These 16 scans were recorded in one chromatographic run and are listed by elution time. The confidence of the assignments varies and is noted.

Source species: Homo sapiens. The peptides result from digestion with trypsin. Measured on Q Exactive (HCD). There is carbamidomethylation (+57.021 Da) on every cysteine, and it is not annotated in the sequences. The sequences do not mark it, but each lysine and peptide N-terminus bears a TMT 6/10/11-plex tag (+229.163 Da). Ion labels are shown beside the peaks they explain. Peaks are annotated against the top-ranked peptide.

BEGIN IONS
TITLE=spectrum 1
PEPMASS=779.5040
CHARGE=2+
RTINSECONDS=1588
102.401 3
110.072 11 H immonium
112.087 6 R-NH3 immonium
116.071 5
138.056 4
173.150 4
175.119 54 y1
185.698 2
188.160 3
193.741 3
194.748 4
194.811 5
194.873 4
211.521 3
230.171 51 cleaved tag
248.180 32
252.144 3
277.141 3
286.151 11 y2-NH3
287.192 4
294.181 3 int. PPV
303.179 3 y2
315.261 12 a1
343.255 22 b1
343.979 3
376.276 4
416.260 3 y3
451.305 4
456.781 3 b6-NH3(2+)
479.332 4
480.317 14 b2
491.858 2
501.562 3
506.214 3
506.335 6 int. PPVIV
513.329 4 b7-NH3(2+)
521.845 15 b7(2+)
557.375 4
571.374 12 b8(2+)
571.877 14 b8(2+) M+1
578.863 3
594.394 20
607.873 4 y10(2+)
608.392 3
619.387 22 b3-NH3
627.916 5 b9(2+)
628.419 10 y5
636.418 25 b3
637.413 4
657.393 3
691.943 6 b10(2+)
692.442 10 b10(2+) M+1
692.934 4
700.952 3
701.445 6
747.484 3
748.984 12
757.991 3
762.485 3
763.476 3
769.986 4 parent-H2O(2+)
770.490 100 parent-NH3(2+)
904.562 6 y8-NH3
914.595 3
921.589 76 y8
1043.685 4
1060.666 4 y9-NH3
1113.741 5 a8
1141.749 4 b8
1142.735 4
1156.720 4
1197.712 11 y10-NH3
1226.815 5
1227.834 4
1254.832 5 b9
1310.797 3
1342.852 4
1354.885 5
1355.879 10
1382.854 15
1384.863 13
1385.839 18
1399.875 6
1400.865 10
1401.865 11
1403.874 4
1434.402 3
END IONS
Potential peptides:
1. LHRPPVIVLQR via the M+1 peak [0.99]
Modified residues: only the fixed ones | Calculated mass: 1555.9878 Da | Explained intensity: 64% | Protein: Serine protease HTRA1 (HTRA1, Q92743) | Position in protein: 142-152

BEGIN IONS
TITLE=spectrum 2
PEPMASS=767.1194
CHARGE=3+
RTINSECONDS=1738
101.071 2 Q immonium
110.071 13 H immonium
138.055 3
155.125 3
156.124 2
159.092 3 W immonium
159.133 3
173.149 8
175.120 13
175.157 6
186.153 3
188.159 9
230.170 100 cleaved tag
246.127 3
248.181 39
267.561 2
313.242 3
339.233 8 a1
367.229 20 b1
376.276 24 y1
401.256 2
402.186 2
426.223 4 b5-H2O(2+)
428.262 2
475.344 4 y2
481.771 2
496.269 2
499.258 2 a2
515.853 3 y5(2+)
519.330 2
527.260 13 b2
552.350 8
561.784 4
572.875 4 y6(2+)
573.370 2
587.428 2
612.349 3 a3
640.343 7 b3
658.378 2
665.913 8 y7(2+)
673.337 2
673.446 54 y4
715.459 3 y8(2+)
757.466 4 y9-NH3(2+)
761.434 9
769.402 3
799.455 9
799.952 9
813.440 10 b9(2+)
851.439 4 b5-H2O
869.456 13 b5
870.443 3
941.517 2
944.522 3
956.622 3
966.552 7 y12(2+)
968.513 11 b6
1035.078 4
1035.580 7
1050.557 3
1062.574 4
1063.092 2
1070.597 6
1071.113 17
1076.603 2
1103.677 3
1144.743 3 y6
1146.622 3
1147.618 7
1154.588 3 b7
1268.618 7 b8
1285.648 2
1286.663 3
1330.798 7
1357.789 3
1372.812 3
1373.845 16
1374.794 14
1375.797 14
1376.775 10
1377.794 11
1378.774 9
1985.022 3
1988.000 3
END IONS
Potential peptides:
1. HCLQTVWNKPTVK via the M+1 peak [0.99]
Modified residues: only the fixed ones | Calculated mass: 2297.3287 Da | Explained intensity: 51% | Protein: Prosaposin (PSAP, P07602) | Position in protein: 47-59

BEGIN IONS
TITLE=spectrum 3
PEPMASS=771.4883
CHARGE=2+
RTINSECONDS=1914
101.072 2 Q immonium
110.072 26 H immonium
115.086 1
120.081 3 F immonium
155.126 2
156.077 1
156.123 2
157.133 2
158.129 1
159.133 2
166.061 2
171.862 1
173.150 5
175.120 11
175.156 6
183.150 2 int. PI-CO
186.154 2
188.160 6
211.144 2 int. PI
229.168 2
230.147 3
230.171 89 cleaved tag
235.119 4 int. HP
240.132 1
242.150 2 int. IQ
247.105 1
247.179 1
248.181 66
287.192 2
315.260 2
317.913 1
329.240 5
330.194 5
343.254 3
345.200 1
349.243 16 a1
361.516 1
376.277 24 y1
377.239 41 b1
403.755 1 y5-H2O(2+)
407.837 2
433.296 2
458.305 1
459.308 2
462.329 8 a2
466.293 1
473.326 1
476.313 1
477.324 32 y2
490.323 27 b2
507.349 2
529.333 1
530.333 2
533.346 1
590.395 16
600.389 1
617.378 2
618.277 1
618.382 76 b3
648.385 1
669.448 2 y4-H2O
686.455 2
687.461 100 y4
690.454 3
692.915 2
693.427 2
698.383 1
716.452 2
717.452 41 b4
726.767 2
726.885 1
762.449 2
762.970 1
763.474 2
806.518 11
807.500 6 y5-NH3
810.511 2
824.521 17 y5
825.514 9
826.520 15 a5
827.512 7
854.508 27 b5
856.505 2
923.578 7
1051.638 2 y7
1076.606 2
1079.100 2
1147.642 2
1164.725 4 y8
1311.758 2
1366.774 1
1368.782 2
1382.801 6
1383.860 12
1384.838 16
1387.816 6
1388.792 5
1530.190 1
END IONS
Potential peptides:
1. FIQVHPITK via the M+1 peak [0.99]
Modified residues: only the fixed ones | Calculated mass: 1539.9543 Da | Explained intensity: 66% | Protein: RNA-binding protein 12 (RBM12, Q9NTZ6) | Position in protein: 499-507

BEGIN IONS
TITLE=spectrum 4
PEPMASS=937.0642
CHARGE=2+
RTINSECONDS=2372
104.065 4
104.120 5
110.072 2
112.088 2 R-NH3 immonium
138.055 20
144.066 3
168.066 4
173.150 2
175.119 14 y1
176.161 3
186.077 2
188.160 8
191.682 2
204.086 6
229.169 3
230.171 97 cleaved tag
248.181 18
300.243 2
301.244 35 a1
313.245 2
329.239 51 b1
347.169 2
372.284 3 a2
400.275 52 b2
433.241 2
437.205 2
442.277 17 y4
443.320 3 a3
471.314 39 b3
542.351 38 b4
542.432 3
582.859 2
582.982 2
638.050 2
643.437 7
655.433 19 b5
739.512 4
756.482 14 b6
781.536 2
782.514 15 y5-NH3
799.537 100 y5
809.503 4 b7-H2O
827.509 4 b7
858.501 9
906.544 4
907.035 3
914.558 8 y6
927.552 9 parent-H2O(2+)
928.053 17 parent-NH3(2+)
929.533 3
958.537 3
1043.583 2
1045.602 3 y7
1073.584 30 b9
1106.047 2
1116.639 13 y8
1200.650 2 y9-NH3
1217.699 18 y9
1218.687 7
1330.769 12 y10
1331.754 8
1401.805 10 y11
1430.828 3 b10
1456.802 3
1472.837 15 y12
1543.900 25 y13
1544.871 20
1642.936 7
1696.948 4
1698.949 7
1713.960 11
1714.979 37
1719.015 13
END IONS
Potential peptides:
1. VAAALTAMDKPLGR via the M+1 peak [0.99]
Modified residues: only the fixed ones | Calculated mass: 1871.1068 Da | Explained intensity: 72% | Protein: Thymidine phosphorylase (TYMP, P19971) | Position in protein: 266-279

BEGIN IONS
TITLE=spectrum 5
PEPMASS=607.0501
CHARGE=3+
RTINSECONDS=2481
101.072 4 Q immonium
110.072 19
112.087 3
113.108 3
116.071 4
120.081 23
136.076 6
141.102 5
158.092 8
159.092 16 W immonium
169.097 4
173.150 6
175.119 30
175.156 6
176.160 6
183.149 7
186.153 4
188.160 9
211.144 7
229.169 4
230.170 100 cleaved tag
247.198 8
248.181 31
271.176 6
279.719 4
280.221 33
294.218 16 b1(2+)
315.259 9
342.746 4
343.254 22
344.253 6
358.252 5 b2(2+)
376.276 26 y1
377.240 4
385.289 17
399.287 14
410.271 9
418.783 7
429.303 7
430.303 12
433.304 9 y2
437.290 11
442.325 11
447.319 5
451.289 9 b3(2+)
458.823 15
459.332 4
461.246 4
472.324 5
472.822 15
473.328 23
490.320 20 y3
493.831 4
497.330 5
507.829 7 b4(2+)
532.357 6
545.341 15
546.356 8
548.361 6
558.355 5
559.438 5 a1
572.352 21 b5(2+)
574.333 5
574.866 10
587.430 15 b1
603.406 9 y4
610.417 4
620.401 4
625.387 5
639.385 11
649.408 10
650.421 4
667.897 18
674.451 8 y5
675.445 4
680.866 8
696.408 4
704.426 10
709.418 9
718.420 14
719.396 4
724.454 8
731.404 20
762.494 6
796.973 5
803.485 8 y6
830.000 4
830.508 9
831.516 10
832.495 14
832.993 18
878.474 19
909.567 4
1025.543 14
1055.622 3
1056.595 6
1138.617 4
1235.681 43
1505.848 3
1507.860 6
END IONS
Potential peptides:
1. KQWLEALGGK via the M+2 peak [0.99]
Modified residues: only the fixed ones | Calculated mass: 1816.1179 Da | Explained intensity: 26% | Protein: Rho GTPase-activating protein 10 (ARHGAP10, A1A4S6) | Position in protein: 361-370

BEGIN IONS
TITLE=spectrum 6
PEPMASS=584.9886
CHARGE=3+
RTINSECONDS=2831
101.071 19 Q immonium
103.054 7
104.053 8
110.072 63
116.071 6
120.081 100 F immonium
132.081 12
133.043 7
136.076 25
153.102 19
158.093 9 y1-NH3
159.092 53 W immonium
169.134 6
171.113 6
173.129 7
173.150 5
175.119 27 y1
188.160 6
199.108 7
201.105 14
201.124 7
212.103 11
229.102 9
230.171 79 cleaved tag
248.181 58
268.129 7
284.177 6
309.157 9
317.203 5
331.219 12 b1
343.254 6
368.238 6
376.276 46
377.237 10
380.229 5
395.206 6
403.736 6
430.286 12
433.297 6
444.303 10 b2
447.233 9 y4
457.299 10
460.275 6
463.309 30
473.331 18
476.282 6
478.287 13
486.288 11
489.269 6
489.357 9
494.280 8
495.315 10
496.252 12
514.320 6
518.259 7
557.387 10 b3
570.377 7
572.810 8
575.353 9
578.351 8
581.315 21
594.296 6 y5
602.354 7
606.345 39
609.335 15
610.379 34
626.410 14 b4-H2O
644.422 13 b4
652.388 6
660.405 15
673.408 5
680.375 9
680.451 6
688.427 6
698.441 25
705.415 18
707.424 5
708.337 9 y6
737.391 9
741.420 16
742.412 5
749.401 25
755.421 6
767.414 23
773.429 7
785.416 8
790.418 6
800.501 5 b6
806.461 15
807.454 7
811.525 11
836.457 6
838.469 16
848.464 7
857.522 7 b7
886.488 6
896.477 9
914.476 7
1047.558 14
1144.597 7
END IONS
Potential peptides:
1. TLLSVGGWNFGSQR via the M+2 peak [0.95]
Modified residues: only the fixed ones | Calculated mass: 1749.9365 Da | Explained intensity: 27% | Protein: Chitinase-3-like protein 1 (CHI3L1, P36222) | Position in protein: 92-105
Apparently also in the isolation window: TYSVSFPMFSK (3+), giving y1 376.276, y2 463.309, b2 494.280, b3 581.315, y3 610.379, y4 741.420, b5 767.414, y5 838.469

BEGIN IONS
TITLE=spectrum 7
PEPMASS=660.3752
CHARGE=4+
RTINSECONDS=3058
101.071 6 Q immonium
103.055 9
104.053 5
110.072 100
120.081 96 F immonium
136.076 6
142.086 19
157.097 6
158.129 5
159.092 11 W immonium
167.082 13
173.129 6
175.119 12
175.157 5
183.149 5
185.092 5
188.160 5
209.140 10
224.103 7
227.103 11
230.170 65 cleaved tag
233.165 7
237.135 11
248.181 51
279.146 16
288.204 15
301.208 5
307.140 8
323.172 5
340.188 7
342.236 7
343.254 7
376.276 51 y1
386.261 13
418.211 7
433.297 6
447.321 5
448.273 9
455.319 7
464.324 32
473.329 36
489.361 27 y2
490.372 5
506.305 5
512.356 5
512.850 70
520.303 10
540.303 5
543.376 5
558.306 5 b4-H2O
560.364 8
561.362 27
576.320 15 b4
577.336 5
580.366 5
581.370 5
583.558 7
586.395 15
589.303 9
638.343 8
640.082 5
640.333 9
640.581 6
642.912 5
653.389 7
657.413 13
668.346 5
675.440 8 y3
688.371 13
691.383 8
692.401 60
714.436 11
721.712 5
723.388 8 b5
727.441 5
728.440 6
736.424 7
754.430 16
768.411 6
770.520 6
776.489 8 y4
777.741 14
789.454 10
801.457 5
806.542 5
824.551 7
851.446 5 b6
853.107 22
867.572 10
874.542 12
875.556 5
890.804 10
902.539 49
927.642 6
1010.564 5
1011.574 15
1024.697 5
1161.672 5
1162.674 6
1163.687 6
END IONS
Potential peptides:
1. SSATFQSTVAGSPPISITWLK via the M+2 peak [0.90]
Modified residues: only the fixed ones | Calculated mass: 2635.4627 Da | Explained intensity: 22% | Protein: Titin (TTN, Q8WZ42) | Position in protein: 5990-6010

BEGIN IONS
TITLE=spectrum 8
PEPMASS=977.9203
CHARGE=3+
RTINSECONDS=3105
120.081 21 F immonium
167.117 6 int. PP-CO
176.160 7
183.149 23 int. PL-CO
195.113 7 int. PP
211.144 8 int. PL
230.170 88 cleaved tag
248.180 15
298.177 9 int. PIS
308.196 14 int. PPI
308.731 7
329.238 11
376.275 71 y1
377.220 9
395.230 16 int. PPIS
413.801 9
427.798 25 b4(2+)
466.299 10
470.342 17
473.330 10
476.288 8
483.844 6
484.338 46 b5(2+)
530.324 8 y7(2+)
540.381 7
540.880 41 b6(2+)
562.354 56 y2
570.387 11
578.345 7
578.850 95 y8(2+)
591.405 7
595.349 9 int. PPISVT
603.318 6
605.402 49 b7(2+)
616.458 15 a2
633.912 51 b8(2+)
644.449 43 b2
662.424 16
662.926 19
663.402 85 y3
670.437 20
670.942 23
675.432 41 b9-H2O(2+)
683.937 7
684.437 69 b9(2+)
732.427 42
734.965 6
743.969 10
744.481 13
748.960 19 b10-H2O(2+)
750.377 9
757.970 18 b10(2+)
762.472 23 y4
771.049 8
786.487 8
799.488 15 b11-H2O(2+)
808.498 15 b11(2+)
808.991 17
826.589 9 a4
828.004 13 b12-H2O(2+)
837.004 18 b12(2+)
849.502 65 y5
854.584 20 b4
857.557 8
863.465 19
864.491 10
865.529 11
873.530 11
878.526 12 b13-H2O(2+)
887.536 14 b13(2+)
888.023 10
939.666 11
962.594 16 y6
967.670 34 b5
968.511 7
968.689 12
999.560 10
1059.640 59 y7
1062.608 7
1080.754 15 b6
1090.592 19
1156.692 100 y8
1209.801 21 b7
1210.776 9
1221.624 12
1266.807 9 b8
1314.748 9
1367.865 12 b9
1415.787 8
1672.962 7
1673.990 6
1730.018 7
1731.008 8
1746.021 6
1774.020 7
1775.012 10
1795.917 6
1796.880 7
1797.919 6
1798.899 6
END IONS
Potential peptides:
1. GKPLILEGTFTGTPPISVTWK via the M+2 peak [0.99]
Modified residues: only the fixed ones | Calculated mass: 2928.7297 Da | Explained intensity: 70% | Protein: Titin (TTN, Q8WZ42) | Position in protein: 8809-8829

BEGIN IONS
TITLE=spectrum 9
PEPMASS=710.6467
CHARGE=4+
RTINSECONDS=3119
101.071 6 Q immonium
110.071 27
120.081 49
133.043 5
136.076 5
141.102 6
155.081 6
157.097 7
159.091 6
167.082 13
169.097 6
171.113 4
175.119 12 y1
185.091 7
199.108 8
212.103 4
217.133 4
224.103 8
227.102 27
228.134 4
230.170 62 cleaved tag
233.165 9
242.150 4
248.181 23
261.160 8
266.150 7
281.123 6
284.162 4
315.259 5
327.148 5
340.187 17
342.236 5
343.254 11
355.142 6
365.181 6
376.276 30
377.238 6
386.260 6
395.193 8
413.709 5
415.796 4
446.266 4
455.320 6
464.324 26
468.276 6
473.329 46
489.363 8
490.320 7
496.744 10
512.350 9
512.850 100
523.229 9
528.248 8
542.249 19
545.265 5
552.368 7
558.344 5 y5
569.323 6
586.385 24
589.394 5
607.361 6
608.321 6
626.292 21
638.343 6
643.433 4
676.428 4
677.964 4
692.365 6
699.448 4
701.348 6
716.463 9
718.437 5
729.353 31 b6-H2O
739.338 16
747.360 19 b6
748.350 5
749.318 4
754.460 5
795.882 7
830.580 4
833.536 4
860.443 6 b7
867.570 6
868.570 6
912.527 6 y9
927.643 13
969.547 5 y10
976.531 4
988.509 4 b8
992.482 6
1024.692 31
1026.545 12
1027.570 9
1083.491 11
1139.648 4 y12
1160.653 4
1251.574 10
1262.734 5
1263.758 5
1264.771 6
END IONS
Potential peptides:
1. GMGSGQLQNLGAAVAILGGPGTVQGVVR via the M+3 peak [0.55]
2. GMGSGQLQN[Deamidated]LGAAVAILGGPGTVQGVVR via the M+2 peak [0.20]
Deamidation and a 13C precursor both add about 1 Da.

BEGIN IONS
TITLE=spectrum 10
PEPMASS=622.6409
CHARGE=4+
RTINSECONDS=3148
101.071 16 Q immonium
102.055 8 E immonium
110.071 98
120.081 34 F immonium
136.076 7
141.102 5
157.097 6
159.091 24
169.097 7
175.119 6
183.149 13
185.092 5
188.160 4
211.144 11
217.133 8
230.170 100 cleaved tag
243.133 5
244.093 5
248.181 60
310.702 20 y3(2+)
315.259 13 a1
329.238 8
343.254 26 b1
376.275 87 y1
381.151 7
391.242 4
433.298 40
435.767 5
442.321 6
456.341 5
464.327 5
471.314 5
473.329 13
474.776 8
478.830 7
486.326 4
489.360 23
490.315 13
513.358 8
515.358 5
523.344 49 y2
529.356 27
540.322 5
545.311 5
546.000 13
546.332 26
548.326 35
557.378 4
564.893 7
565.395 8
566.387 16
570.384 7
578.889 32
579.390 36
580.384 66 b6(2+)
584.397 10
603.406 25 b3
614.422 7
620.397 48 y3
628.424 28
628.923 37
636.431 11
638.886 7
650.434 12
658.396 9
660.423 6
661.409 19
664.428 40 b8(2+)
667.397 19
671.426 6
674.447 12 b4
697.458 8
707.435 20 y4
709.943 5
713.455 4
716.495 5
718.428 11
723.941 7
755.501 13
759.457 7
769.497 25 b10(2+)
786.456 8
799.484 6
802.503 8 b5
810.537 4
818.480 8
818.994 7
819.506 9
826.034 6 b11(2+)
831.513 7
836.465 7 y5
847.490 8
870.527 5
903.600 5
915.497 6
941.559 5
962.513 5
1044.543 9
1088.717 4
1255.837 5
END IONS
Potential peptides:
1. IFLAQKPAPLLESPFK via the M+1 peak [0.99]
Modified residues: only the fixed ones | Calculated mass: 2485.5281 Da | Explained intensity: 38% | Protein: AP-3 complex subunit beta-1 (AP3B1, O00203) | Position in protein: 597-612

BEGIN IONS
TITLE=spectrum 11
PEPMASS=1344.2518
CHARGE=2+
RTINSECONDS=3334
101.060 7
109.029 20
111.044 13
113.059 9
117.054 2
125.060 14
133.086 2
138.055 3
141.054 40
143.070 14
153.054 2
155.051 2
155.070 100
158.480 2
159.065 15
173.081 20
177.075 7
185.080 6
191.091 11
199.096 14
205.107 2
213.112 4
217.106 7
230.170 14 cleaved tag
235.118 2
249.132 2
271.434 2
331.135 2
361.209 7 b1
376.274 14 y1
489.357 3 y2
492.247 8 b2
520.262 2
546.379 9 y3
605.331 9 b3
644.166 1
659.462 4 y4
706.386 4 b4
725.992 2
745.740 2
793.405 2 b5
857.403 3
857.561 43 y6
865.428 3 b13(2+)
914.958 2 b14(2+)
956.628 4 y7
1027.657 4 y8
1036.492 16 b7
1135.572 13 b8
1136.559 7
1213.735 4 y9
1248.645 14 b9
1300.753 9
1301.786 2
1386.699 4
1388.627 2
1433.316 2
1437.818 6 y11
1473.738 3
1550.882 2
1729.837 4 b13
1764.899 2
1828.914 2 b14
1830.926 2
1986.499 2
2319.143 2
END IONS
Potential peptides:
1. MMITSQDVLHSWAVPTLGLK via the M+2 peak [0.99]
Modified residues: only the fixed ones | Calculated mass: 2684.4799 Da | Explained intensity: 34% | Protein: Cytochrome c oxidase subunit 2 (MT-CO2, P00403) | Position in protein: 152-171

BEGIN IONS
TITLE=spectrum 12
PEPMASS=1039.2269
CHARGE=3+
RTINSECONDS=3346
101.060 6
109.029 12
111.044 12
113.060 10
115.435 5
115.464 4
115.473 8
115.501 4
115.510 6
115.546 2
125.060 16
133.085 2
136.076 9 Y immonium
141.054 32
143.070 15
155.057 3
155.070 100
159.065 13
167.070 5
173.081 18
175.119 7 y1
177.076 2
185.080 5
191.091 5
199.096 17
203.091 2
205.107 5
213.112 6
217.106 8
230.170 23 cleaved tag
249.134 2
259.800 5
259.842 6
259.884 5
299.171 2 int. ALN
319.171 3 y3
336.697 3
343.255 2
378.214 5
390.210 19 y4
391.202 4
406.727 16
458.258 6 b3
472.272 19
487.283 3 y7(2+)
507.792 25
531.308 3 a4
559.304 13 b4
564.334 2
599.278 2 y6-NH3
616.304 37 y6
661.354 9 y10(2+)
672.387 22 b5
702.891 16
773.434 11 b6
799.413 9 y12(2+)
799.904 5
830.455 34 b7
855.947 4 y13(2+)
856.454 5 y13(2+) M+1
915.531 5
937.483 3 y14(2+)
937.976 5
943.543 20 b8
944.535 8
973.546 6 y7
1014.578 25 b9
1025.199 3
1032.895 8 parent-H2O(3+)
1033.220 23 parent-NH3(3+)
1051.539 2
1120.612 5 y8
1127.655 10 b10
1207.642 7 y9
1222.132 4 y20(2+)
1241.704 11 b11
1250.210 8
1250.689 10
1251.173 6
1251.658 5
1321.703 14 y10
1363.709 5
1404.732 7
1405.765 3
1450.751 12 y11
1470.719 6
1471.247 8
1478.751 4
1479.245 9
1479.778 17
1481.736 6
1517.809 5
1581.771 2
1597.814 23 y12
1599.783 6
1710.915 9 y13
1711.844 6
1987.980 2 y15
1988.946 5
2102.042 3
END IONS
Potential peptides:
1. GGNTLTGLALNYIFENSFKPEAGSR via the M+1 peak [0.99]
Modified residues: only the fixed ones | Calculated mass: 3113.6551 Da | Explained intensity: 41% | Protein: Collagen alpha-1(XIV) chain (COL14A1, Q05707) | Position in protein: 232-256

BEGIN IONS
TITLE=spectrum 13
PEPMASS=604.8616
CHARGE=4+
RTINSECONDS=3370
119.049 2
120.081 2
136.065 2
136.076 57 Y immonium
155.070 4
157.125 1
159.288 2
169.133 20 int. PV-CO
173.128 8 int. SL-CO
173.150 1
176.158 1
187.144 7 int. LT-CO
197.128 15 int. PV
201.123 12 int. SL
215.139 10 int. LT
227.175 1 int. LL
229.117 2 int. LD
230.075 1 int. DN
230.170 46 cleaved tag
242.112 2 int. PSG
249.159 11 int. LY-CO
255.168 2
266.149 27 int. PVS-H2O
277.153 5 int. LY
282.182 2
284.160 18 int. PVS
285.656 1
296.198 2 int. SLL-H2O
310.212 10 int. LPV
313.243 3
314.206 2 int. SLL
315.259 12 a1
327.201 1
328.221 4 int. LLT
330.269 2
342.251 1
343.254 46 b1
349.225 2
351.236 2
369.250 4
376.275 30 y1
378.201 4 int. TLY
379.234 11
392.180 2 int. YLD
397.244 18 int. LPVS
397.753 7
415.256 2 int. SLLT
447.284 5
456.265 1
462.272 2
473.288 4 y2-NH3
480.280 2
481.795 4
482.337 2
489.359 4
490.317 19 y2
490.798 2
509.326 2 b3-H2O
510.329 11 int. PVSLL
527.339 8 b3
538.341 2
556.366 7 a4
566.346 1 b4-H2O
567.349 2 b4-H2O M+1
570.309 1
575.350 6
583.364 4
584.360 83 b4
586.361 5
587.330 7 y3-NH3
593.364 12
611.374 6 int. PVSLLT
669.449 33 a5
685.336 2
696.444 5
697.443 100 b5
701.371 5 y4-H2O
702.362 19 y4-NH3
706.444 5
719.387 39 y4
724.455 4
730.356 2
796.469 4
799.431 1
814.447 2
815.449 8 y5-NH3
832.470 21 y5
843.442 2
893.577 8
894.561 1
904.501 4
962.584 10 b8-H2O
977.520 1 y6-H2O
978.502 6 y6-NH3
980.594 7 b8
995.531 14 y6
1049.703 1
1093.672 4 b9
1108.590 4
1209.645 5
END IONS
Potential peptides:
1. LPSGLPVSLLTLYLDNNK via the M+1 peak [0.99]
Modified residues: only the fixed ones | Calculated mass: 2414.4190 Da | Explained intensity: 84% | Protein: Lumican (LUM, P51884) | Position in protein: 199-216

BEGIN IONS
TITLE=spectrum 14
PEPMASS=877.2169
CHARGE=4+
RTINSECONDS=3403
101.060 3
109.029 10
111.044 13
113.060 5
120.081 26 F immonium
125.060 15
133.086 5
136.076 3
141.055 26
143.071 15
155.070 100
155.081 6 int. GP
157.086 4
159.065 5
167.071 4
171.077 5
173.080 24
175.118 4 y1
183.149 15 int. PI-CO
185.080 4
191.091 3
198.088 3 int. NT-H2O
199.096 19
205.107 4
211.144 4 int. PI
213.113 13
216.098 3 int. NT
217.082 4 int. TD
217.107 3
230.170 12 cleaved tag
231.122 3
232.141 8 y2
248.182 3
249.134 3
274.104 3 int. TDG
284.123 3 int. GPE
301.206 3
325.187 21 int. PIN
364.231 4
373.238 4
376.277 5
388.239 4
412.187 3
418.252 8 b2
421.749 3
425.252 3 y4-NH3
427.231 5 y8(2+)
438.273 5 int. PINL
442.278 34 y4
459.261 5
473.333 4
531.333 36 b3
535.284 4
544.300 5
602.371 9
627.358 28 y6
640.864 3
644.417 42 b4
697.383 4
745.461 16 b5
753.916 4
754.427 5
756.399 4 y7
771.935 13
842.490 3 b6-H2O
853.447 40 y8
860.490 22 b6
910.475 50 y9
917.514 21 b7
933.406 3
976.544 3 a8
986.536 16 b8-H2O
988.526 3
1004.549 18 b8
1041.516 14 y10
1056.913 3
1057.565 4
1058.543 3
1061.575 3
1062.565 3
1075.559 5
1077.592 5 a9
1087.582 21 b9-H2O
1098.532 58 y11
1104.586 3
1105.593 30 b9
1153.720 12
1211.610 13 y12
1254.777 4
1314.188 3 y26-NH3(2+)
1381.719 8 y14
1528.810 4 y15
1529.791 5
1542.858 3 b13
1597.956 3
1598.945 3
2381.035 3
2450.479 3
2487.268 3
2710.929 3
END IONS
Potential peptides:
1. STLITDGSTPINLFNTAFGLLGMGPEGQPLGR via the M+2 peak [0.95]
Modified residues: only the fixed ones | Calculated mass: 3502.8333 Da | Explained intensity: 59% | Protein: Major vault protein (MVP, Q14764) | Position in protein: 829-860

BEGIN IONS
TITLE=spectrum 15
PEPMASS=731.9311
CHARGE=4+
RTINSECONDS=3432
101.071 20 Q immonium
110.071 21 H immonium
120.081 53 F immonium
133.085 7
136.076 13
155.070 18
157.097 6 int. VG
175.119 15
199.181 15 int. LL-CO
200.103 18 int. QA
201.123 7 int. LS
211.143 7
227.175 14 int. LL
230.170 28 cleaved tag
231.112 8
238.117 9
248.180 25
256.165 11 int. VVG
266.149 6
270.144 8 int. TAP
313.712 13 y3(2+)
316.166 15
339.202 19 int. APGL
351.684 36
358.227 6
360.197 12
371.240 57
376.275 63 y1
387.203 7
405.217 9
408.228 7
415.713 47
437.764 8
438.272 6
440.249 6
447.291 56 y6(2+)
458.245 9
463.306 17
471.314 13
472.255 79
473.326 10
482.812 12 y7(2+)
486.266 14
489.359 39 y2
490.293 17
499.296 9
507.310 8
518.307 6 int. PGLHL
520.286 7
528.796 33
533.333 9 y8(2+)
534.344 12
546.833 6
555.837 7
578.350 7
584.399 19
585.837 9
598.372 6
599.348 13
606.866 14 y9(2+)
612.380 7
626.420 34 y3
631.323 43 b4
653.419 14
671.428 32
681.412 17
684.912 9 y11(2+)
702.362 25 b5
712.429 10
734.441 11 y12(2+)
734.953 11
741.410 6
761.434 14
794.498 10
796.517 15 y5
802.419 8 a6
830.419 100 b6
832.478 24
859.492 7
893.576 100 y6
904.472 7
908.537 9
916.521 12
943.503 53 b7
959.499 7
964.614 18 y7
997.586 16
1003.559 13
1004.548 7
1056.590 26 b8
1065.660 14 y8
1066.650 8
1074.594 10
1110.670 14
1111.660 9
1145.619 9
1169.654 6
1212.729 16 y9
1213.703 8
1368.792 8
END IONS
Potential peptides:
1. ADSQAQLLLSTVVGVFTAPGLHLK via the M+1 peak [0.99]
Modified residues: only the fixed ones | Calculated mass: 2922.6948 Da | Explained intensity: 50% | Protein: Angiotensinogen (AGT, P01019) | Position in protein: 188-211

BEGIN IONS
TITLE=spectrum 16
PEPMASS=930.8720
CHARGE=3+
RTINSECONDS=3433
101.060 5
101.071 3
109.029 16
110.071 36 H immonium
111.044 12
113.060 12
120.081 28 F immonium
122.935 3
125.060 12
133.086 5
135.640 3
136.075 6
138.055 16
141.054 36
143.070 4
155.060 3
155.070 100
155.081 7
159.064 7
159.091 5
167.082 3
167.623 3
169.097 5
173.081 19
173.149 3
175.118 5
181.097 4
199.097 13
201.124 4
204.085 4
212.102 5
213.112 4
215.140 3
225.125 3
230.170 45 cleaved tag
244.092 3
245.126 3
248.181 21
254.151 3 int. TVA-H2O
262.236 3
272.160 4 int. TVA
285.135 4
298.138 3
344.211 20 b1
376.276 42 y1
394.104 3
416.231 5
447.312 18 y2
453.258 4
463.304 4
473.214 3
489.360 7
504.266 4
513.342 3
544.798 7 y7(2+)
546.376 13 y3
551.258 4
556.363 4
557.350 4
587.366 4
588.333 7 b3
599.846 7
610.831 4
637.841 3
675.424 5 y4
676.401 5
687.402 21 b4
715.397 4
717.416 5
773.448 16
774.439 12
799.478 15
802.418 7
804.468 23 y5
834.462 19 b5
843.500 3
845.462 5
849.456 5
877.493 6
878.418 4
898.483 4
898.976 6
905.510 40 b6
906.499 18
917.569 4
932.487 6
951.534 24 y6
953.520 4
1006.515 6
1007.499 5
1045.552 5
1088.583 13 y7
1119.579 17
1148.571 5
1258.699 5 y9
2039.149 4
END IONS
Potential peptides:
1. NPFVFAPTLLTVAVHFEEVAK via the M+3 peak [0.99]
Modified residues: only the fixed ones | Calculated mass: 2786.5777 Da | Explained intensity: 38% | Protein: Afamin (AFM, P43652) | Position in protein: 170-190